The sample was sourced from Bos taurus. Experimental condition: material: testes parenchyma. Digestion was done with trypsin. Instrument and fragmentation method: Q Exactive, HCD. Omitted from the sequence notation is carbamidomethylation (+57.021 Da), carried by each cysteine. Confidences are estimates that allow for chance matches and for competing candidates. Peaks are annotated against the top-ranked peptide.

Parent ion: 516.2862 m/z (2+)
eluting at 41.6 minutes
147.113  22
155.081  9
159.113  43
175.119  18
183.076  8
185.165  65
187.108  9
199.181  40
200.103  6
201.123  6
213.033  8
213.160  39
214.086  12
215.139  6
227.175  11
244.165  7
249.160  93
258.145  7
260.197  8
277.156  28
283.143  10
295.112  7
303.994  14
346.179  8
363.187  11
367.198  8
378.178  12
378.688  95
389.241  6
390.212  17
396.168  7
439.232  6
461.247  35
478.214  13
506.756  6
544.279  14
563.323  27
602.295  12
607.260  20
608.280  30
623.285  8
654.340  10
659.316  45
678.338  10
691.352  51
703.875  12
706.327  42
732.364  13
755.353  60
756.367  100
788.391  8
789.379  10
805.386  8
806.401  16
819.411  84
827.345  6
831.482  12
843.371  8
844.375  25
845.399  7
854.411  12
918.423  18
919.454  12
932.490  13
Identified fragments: 147.11 [y1 +K]; 363.19 [y3 +SE]; 478.21 [y4 +D]; 607.26 [y5 +E]; 706.33 [y6 +V]; 819.41 [y7 +L]; 932.49 [y8 +L]; 213.16 [b2 +VL]; 258.15 [y2-H2O]; 185.17 [a2]
Interpretation: VLLVEDSEK
Match probability: 0.99
Other candidates: none close
Mods: none | Chemical formula: C45H78N10O17 | Precursor error: +3.1 ppm | Matched intensity: 23% | From protein: Cilia- and flagella-associated protein 300 (CFAP300, Q2HJH8) | Order not fixed by the main ion series: S7-E8
Likely co-fragmented peptide: LYPGYYTR [z=2] - 175.12 [y1]; 277.16 [b2]; 439.23 [y3]; 602.30 [y4]; 659.32 [y5]; 756.37 [y6]